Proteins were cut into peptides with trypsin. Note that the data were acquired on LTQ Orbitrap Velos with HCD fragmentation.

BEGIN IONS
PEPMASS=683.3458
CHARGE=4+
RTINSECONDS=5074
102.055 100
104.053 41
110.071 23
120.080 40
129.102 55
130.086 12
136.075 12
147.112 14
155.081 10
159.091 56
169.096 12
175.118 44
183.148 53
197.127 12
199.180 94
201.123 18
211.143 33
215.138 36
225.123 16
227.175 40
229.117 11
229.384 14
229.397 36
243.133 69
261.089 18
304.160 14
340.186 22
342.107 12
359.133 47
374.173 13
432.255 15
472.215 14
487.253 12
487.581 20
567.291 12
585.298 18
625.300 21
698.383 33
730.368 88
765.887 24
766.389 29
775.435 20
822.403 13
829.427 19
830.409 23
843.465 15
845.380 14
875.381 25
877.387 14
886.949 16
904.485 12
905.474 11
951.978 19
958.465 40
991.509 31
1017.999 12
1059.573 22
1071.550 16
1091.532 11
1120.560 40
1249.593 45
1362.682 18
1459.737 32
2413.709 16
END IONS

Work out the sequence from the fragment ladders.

For precursor m/z 683.3458 and charge 4+: neutral mass 2729.354 Da.

y series, reading in from the C-terminus, initial value water plus a proton (19.018):
y1 175.118: +156.100 = R
y2 304.160: +129.042 = E
y3 432.255: +128.095 = K
y? 775.435: +343.180 = an unread stretch
y? 904.485: +129.050 = E
y? 991.509: +87.024 = S
y? 1120.560: +129.051 = E
y? 1249.593: +129.033 = E
y? 1362.682: +113.089 = L/I
y? 1459.737: +97.055 = P
MH+ exceeds the last y ion by 1270.62, corresponding to an unread stretch

The b series is read from the N-terminus and starts from a proton (1.007):
b2 227.175: +226.168 = possibly L/I + L/I
b? 585.298: +358.123 = an unread stretch
b? 698.383: +113.085 = L/I
b? 829.427: +131.044 = M
b? 958.465: +129.038 = E
b? 1071.550: +113.085 = L/I

Given the precursor mass, the b ion at 1071.550 and the y ion at 1459.737 break bonds that are 200.08 apart: a gap that could be A + E, or C + P

Combined: <226.168><358.123>LMEL<200.08>PLEESE<343.180>KER. These steps give only the mass of each gap. I and L are not distinguished.

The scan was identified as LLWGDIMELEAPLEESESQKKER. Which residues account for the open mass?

Gap 226.168 -> LL (226.168)
Gap 358.123 -> WGD (358.128)
Gap 200.08 -> EA (200.080)
Gap 343.180 -> SQK (343.186)
Total: 2729.358 Da calculated, 2729.354 Da from the precursor.

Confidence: 99%
Peaks accounted for:
102.055,imm. E
104.053,imm. M
159.091,imm. W
169.096,internal AP
175.118,y1
183.148,internal PL-CO
199.180,a2
201.123,internal DI-CO
211.143,internal PL
215.138,internal EL-CO
225.123,internal EL-H2O
227.175,b2
229.117,internal DI
243.133,internal EL
261.089,internal ME
304.160,y2
340.186,internal PLE
359.133,internal WGD
374.173,internal IME
432.255,y3
472.215,internal LWGD
487.253,y12 3+
487.581,y12 3+ 13C
567.291,b5-H2O
585.298,b5
625.300,y10 2+
698.383,b6
730.368,y12 2+
765.887,y13 2+
766.389,y13 2+ 13C
775.435,y6
829.427,b7
830.409,y14 2+
886.949,y15 2+
904.485,y7
905.474,y7 13C
958.465,b8
991.509,y8
1071.550,b9
1120.560,y9
1249.593,y10
1362.682,y11
1459.737,y12